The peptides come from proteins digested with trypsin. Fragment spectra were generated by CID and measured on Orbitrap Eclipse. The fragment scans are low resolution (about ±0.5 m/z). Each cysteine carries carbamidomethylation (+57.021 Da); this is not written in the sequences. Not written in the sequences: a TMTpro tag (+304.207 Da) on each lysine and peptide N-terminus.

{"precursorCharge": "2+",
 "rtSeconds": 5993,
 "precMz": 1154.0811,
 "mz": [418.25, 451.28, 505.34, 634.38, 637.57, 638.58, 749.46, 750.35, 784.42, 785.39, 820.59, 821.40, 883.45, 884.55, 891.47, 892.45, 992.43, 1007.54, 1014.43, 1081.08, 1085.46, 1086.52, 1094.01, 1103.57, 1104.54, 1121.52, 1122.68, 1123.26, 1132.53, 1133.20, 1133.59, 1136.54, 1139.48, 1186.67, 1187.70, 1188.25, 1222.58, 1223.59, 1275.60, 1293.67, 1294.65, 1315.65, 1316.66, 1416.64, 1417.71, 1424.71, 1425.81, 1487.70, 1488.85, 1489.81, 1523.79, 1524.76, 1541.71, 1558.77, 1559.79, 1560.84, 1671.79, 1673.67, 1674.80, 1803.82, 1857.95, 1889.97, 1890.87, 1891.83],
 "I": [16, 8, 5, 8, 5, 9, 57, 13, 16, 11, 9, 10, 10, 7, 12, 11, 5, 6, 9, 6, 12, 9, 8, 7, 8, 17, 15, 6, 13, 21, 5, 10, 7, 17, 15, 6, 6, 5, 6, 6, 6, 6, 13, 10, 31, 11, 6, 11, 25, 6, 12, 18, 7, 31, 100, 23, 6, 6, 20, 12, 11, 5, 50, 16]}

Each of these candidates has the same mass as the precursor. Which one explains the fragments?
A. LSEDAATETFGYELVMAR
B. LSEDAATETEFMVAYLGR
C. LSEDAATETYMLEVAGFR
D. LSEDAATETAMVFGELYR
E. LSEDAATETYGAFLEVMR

The answer is D.

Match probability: 0.99
Marked peaks: 451.28: y3 | 784.42: y6 | 883.45: y7 | 1014.43: y8 | 1085.46: y9 | 1186.67: y10 | 1315.65: y11 | 1416.64: y12 | 1487.70: y13 | 1558.77: y14 | 1673.67: y15 | 1889.97: y17 | 418.25: b1 | 505.34: b2 | 634.38: b3 | 749.46: b4 | 820.59: b5 | 891.47: b6 | 992.43: b7 | 1121.52: b8 | 1222.58: b9 | 1293.67: b10 | 1424.71: b11 | 1523.79: b12 | 1541.71: y14-NH3 | 1103.57: b8-H2O | 1104.54: b8-NH3 | 1275.60: b10-H2O | 750.35: b4 13C | 1086.52: y9 13C | 1187.70: y10 13C | 1223.59: b9 13C | 1294.65: b10 13C | 1425.81: b11 13C